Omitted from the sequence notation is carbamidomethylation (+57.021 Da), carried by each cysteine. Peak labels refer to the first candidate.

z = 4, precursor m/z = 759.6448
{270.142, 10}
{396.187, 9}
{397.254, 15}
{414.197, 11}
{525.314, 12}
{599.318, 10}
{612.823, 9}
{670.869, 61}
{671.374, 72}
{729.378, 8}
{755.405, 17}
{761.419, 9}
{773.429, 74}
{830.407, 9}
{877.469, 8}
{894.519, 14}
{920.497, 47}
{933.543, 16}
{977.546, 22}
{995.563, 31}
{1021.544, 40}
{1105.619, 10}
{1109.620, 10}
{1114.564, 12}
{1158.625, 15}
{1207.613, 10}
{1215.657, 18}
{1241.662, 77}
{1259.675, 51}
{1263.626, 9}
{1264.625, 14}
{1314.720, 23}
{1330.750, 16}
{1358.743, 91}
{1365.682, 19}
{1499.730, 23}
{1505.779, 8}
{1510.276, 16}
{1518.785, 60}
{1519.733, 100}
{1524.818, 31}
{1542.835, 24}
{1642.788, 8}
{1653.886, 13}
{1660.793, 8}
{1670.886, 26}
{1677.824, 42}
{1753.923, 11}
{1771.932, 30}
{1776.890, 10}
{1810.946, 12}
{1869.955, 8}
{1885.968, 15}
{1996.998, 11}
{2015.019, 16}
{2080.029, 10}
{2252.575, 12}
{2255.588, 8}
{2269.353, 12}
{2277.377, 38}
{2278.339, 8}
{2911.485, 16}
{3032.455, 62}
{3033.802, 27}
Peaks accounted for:
- 397.254: y3
- 414.197: internal PSQT
- 525.314: y4
- 670.869: b12-H2O++
- 671.374: b12-H2O++ isotope
- 773.429: y6
- 830.407: y15-H2O++
- 877.469: b16-H2O++
- 894.519: b8
- 920.497: y7
- 977.546: b9-H2O
- 995.563: b9
- 1021.544: y8
- 1158.625: b10
- 1207.613: y10
- 1241.662: b11-H2O
- 1259.675: b11
- 1264.625: y11
- 1330.750: a12
- 1358.743: b12
- 1365.682: y12
- 1524.818: b14-H2O
- 1542.835: b14
- 1660.793: y15-NH3
- 1670.886: b15
- 1677.824: y15
- 1753.923: b16-H2O
- 1771.932: b16
- 1776.890: y16
- 1810.946: b17-H2O
- 1885.968: b18
- 1996.998: b19-H2O
- 2015.019: b19
Peptide matches:
- KPFGTLLHTYTVPSQTGGETFTFQIHK, 0.99
Modifications: none | Chemical formula: C141H211N35O40 | Theoretical neutral mass: 3034.5553 Da | Precursor error: -1.7 ppm | Cleavages seen: 15 of 26 | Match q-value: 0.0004 | Protein: Histone acetyltransferase type B catalytic subunit (Hat1, Q8BY71) | Residues: 134-160 | Organism: Mus musculus | Observed mass: 3034.550 Da | Cleavage: one end was not made by the enzyme

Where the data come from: The biological source of the sample is Mus musculus. Conditions of this sample: treatment: proximity-dependent biotinylation of Lima1 interactors; extract: anti-biotin antibody enrichment of biotinylated peptides. Proteolytic enzyme: trypsin. The mass spectrometer used for acquisition was timsTOF Pro. The peak lists were processed by MaxQuant, which moves fragments of known charge to their 1+ m/z.